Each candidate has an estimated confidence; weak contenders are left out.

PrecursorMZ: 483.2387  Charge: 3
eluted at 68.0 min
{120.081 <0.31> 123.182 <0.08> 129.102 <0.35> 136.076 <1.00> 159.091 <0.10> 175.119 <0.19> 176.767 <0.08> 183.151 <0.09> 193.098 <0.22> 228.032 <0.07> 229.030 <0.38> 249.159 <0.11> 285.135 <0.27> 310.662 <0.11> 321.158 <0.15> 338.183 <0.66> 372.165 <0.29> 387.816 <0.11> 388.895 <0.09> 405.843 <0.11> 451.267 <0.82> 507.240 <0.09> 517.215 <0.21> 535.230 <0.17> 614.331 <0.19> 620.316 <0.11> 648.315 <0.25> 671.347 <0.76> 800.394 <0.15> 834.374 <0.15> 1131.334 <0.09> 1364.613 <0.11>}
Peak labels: 175.119 = y1, 338.183 = y2, 451.267 = y3, 614.331 = y4, 671.347 = y5, 800.394 = y6, 285.135 = b2, 372.165 = b3, 535.230 = b4, 648.315 = b5, 834.374 = b7, 321.158 = y2-17, 517.215 = b4-18, 620.316 = a5, 120.081 = immonium F, 136.076 = immonium Y
Candidate: FHSYLEGYIYR
Reliability: 99%
Competing matches: nothing close
Matched intensity: 72% | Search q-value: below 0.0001 | Source protein: Rho GTPase-activating protein 39 (ARHGAP39, Q9C0H5) | Protein positions: 821-831 | Stretches of unproven order: F1-H2

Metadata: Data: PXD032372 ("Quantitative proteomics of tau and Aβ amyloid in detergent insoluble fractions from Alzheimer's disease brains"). The sample was sourced from Homo sapiens. Sample details: material: frontal cortex; clinical group: Alzheimer's disease. Proteolysis: trypsin. Fragmentation was carried out by HCD, with Orbitrap Eclipse as the instrument.